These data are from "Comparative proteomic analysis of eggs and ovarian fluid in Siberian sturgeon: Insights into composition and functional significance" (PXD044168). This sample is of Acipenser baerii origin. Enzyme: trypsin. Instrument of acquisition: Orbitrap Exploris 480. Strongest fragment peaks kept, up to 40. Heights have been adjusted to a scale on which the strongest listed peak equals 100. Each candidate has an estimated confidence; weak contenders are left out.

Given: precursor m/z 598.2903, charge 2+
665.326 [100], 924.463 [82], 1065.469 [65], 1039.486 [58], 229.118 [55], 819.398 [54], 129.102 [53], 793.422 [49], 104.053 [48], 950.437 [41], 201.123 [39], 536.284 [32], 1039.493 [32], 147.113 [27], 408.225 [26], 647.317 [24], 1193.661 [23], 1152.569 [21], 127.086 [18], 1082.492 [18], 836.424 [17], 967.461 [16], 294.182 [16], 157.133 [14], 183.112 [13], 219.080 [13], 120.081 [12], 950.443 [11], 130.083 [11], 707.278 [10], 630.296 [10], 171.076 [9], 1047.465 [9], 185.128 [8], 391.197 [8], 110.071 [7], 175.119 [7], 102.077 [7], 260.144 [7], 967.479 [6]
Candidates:
1. IDMK[Carbamyl]EQNFK (0.90)
Modifications: carbamylation on K4 | Elemental formula: C51H82N14O17S | Precursor error: -3.6 ppm | Explained intensity: 60% | Backbone bonds with an ion: 8 of 8 | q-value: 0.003 | Measured neutral mass: 1194.566 Da | Residues whose order the peaks leave open: none
Fragment assignments: 147.113 = y(1) | 294.182 = y(2) | 408.225 = y(3) | 536.284 = y(4) | 665.326 = y(5) | 836.424 = y(6) | 967.461 = y(7) | 1082.492 = y(8) | 229.118 = b(2) | 129.102 = y(1)-H2O | 391.197 = y(3)-NH3 | 647.317 = y(5)-H2O | 819.398 = y(6)-NH3 | 950.437 = y(7)-NH3 | 1065.469 = y(8)-NH3 | 201.123 = a(2) | 104.053 = immonium M | 120.081 = immonium F